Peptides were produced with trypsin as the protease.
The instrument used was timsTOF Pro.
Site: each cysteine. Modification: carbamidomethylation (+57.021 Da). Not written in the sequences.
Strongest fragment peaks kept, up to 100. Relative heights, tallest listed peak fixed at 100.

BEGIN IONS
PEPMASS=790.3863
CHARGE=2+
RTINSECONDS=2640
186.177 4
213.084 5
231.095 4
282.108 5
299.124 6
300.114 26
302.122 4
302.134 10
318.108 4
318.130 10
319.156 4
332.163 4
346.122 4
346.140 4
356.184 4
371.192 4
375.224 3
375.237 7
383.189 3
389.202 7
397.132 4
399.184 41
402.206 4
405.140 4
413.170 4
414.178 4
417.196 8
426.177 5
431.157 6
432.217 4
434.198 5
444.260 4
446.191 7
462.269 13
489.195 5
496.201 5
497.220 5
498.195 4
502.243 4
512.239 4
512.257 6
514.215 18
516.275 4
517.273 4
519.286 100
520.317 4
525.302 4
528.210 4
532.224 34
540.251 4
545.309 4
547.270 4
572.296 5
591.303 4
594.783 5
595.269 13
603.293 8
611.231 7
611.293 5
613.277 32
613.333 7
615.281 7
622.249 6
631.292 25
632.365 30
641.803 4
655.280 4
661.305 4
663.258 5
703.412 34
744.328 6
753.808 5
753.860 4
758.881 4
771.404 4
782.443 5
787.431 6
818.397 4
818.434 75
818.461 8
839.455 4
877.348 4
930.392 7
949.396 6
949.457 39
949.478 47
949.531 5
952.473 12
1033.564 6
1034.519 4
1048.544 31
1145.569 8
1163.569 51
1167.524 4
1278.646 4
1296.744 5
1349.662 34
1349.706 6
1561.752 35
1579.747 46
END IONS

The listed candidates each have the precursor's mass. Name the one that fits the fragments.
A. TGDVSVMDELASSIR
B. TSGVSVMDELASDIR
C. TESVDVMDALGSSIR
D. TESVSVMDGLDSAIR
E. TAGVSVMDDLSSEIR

Answer: C
b and y ions matched in the spectrum: 2 for A, 1 for B, 16 for C, 6 for D and 1 for E.

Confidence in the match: 99%
Interpreted peaks: b2-18 at 213.084; b2 at 231.095; b3-18 at 300.114; int. SVD at 302.134; b3 at 318.130; int. DVM at 346.140; y3 at 375.237; a4 at 389.202; b4-18 at 399.184; b4 at 417.196; y4-18 at 444.260; y4 at 462.269; b5-18 at 514.215; y5 at 519.286; b5 at 532.224; a6 at 603.293; b6-18 at 613.277; b6 at 631.292; y6 at 632.365; y7 at 703.412; b7-18 at 744.328; y8 at 818.434; b8 at 877.348; b9-18 at 930.392; y9 at 949.478; y10 at 1048.544; y11-18 at 1145.569; y11 at 1163.569; y13 at 1349.662